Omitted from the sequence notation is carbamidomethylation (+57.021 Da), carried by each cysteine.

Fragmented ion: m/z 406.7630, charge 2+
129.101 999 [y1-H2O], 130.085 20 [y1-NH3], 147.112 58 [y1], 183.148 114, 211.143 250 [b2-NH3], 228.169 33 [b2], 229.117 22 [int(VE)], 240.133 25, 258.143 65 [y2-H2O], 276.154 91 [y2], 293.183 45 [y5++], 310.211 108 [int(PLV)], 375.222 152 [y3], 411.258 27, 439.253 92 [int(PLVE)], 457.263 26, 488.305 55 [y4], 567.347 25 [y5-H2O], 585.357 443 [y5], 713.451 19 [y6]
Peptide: VKPLVEK
P(correct): 99%
Alternatives: none in contention
Calculated mass: 811.5167 Da
Matched intensity: 93%
Species: Flavobacterium johnsoniae
Residues whose order the peaks leave open: none

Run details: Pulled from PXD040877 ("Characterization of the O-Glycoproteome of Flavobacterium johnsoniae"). Sample: Flavobacterium johnsoniae UW101. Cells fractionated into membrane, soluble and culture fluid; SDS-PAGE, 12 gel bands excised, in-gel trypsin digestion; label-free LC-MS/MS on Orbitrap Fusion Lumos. Sample conditions: strain: UW101; material: soluble fraction; extract: SDS-PAGE gel bands, trypsin digest. Peptides were generated by digestion with trypsin. Which instrument? Orbitrap Fusion Lumos.